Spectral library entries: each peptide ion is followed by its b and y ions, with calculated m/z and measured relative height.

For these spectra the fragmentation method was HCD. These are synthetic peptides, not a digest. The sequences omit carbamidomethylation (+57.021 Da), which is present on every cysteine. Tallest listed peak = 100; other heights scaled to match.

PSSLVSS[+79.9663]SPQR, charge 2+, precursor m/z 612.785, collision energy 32
741.29, 100% (y6)
400.23, 97% (y3)
840.36, 80% (y7)
272.12, 76% (b3)
385.21, 72% (b4)
1040.48, 63% (y9)
185.09, 61% (b2)
175.12, 57% (y1)
1127.51, 52% (y10)
484.28, 24% (b5)
953.45, 23% (y8)

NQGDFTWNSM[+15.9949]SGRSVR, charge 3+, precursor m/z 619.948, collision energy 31
808.37, 100% (y14 2+)
598.29, 41% (y10 2+)
648.81, 39% (y11 2+)
722.34, 38% (y12 2+)
243.11, 26% (b2)
505.25, 26% (y9 2+)
779.86, 18% (y13 2+)
175.12, 8% (y1)
448.22, 8% (y8 2+)
300.13, 3% (b3)
331.19, 2% (y6 2+)
415.16, 2% (b4)
872.40, 2% (y15 2+)
361.22, 1% (y3)

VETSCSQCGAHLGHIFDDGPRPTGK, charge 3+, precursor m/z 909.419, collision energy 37
712.41, 100% (y7)
229.12, 49% (b2)
1089.53, 27% (y10)
827.44, 23% (y8)
1396.70, 21% (y13)
1202.62, 13% (y11)
942.46, 12% (y9)
1075.51, 12% (y20 2+)
402.23, 9% (y4)
1509.78, 9% (y14)
330.17, 8% (b3)
823.92, 8% (y15 2+)
967.97, 7% (y18 2+)
1199.04, 7% (y22 2+)
1339.68, 7% (y12)
887.95, 6% (y17 2+)
655.39, 5% (y6)
1155.53, 5% (y21 2+)
1249.57, 5% (y23 2+)
698.85, 4% (y13 2+)
204.13, 3% (y2)
755.39, 3% (y14 2+)
859.44, 3% (y16 2+)
1646.84, 3% (y15)
356.71, 2% (y7 2+)
1774.90, 2% (y17)
147.11, 1% (y1)
762.82, 1% (b14 2+)

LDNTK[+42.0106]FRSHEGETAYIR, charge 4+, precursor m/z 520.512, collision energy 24
655.99, 100% (y16 3+)
617.64, 65% (y15 3+)
229.12, 14% (b2)
451.27, 12% (y3)
579.63, 8% (y14 3+)
623.35, 7% (y5)
522.30, 5% (y4)
486.23, 4% (b12 3+)
519.91, 4% (b13 3+)
728.84, 4% (b12 2+)
809.42, 4% (y7)
288.20, 3% (y2)
545.95, 3% (y13 3+)
733.36, 3% (y12 2+)
779.37, 3% (b13 2+)
818.42, 3% (y13 2+)
175.12, 2% (y1)
226.14, 2% (y3 2+)
312.18, 2% (y5 2+)
489.24, 2% (y12 3+)
752.39, 1% (y6)

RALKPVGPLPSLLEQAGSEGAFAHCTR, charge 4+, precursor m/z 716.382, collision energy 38
573.26, 100% (y4)
644.29, 91% (y5)
919.42, 86% (y8)
175.12, 84% (y1)
791.36, 81% (y6)
615.39, 78% (b12 2+)
1192.52, 73% (y11)
469.32, 68% (b4)
436.20, 66% (y3)
722.47, 41% (b7)
558.85, 39% (b11 2+)
932.60, 39% (b9)
1263.55, 39% (y12)
1048.46, 38% (y9)
287.13, 36% (y4 2+)
671.93, 35% (b13 2+)
736.45, 31% (b14 2+)
466.81, 29% (b9 2+)
665.45, 28% (b6)
862.40, 27% (y7)
283.69, 26% (b5 2+)
276.17, 25% (y2)
460.21, 24% (y8 2+)
1135.49, 24% (y10)
341.23, 22% (b3)
322.65, 14% (y5 2+)
1391.61, 14% (y13)
410.26, 13% (b8 2+)
1520.65, 13% (y14)
965.96, 11% (y18 2+)
566.38, 9% (b5)
568.25, 9% (y10 2+)
632.28, 9% (y12 2+)
817.37, 9% (y15 2+)
396.18, 8% (y6 2+)
431.70, 8% (y7 2+)
800.48, 8% (b15 2+)
515.33, 6% (b10 2+)
524.74, 6% (y9 2+)
557.67, 5% (b16 3+)

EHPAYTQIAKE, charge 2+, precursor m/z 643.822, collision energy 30
267.11, 100% (b2)
1020.54, 87% (y9)
276.16, 15% (y2)
510.77, 13% (y9 2+)
347.19, 8% (y3)
1011.49, 7% (b9)
579.30, 6% (y10 2+)
827.37, 6% (b7)
923.48, 6% (y8)
940.45, 6% (b8)
689.38, 5% (y6)
852.45, 5% (y7)
435.20, 3% (b4)
460.28, 3% (y4)
570.30, 3% (b10 2+)
364.16, 2% (b3)
588.34, 2% (y5)
598.26, 2% (b5)

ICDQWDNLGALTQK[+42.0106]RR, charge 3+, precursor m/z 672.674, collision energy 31
871.95, 100% (y14 2+)
951.97, 53% (y15 2+)
750.41, 51% (y12 2+)
599.85, 41% (y10 2+)
814.44, 35% (y13 2+)
657.37, 30% (y11 2+)
274.12, 10% (b2)
486.29, 6% (y8 2+)
542.83, 5% (y9 2+)
389.15, 4% (b3)
175.12, 3% (y1)
517.21, 1% (b4)

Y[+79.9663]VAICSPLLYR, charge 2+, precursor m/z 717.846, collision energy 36
908.47, 100% (y7)
343.11, 72% (b2)
1092.59, 51% (y9)
748.44, 41% (y6)
1021.55, 40% (y8)
414.14, 32% (b3)
661.40, 32% (y5)
175.12, 23% (y1)
338.18, 9% (y2)
451.27, 6% (y3)
331.21, 3% (y5 2+)
527.23, 3% (b4)
454.74, 1% (y7 2+)
564.35, 1% (y4)

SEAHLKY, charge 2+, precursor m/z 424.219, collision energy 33
217.08, 100% (b2)
182.08, 96% (y1)
425.18, 75% (b4)
310.18, 48% (y2)
631.36, 47% (y5)
423.26, 33% (y3)
538.26, 29% (b5)
316.18, 28% (y5 2+)
560.32, 28% (y4)
280.66, 23% (y4 2+)
760.40, 8% (y6)
666.36, 7% (b6)
288.12, 5% (b3)
380.70, 5% (y6 2+)
333.68, 2% (b6 2+)

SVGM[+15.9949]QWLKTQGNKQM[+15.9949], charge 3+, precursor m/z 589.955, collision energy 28
791.38, 100% (y13 2+)
187.11, 19% (b2)
166.05, 17% (y1)
689.35, 16% (y11 2+)
625.32, 14% (y10 2+)
475.74, 13% (y8 2+)
593.27, 13% (y5)
532.28, 11% (y9 2+)
822.38, 7% (y7)
244.13, 5% (b3)
762.87, 5% (y12 2+)
294.11, 4% (y2)
391.16, 3% (b4)
422.21, 3% (y3)
616.81, 3% (b11 2+)
705.30, 3% (b6)
721.33, 3% (y6)
411.69, 2% (y7 2+)
536.25, 2% (y4)
818.39, 2% (b7)
950.47, 2% (y8)
524.27, 1% (b9 2+)
840.91, 1% (y14 2+)

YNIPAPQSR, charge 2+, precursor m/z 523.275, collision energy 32
655.35, 100% (y6)
278.11, 68% (b2)
487.26, 9% (y4)
328.18, 6% (y6 2+)
558.30, 6% (y5)
768.44, 6% (y7)
175.12, 3% (y1)
391.20, 3% (b3)
244.13, 2% (y4 2+)
384.72, 2% (y7 2+)
882.48, 1% (y8)